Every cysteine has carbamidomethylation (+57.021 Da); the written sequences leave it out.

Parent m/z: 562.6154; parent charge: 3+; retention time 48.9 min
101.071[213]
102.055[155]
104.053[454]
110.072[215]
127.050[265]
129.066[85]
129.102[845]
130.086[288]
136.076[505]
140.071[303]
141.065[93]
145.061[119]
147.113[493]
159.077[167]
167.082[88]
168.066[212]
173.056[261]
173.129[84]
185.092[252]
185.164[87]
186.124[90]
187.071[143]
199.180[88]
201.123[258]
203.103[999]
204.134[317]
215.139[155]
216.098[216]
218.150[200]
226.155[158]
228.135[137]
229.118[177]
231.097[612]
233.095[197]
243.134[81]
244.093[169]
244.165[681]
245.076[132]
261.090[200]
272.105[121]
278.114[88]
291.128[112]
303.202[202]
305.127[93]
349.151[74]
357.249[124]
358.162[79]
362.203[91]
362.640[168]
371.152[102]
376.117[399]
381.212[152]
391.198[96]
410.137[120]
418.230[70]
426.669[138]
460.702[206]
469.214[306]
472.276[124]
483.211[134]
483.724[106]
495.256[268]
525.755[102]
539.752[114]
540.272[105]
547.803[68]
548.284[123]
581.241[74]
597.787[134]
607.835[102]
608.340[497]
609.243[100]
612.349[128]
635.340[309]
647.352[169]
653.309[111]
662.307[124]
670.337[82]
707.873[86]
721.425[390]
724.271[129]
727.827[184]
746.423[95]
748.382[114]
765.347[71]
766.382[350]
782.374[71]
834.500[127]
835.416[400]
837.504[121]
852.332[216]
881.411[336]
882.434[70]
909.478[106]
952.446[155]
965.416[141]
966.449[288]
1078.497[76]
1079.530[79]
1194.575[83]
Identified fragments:
147.113 y1
381.212 y3
228.135 b2
966.449 b8
483.724 b8^2
1079.530 b9
540.272 b9^2
653.309 b11^2
129.102 y1-H2O
130.086 y1-NH3
101.071 a1
102.055 Imm-E
110.072 Imm-H
Possible identities:
  QVIVNDCHLPESFK (about even)
Precursor neutral mass: 1684.824 Da
Likely interfering peptide: TEMEDLMSSKDDVGK, 3+, precursor 562.25. Ions: y2 204.134, b2 231.097, y3 303.202, y4 418.230, y7 748.382, y8 835.416, y11 1194.575

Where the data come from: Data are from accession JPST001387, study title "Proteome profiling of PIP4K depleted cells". Taxon: Homo sapiens. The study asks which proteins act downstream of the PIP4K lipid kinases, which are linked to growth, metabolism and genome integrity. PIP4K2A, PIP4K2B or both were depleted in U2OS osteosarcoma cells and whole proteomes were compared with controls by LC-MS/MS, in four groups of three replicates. Conditions of this sample: strain: U2OS; material: cells. Enzyme used for proteolysis: trypsin. MS/MS acquired on Q Exactive.